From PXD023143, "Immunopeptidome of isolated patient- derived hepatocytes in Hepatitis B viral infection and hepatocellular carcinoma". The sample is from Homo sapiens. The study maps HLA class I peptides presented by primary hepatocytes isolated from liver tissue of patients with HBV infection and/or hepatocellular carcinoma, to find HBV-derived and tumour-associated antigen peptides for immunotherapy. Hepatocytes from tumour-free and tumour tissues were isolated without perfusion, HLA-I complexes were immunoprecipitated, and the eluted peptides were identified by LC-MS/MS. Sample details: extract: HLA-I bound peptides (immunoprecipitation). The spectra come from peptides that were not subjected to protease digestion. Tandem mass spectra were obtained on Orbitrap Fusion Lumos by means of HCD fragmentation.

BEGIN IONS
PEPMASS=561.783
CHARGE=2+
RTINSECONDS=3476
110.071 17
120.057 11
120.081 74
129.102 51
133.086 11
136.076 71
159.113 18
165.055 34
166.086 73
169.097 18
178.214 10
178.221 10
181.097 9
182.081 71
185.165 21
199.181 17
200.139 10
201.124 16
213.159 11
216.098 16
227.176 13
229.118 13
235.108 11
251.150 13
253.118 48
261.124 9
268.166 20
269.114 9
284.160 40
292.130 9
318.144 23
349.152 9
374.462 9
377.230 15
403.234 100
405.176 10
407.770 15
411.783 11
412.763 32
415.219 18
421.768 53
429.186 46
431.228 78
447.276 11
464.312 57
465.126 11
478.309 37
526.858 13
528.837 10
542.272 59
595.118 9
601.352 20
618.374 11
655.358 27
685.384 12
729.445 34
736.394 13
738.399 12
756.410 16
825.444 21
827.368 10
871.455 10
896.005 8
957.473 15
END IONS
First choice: YQHLITNSF
Reliability: very high, 99%
Formula: C52H75N13O15; Matched intensity: 31%; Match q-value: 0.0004; Source protein: E3 ubiquitin-protein ligase ARIH1 (ARIH1, Q9Y4X5); Location: 258-266; Taxon: Homo sapiens
Annotation: 166.086: y1, 253.118: y2, 292.130: b2, 429.186: b3, 542.272: b4, 655.358: b5, 756.410: b6, 957.473: b8, 235.108: y2-H2O, 349.152: y3-H2O, 738.399: b6-H2O, 110.071: H immonium, 120.081: F immonium, 136.076: Y immonium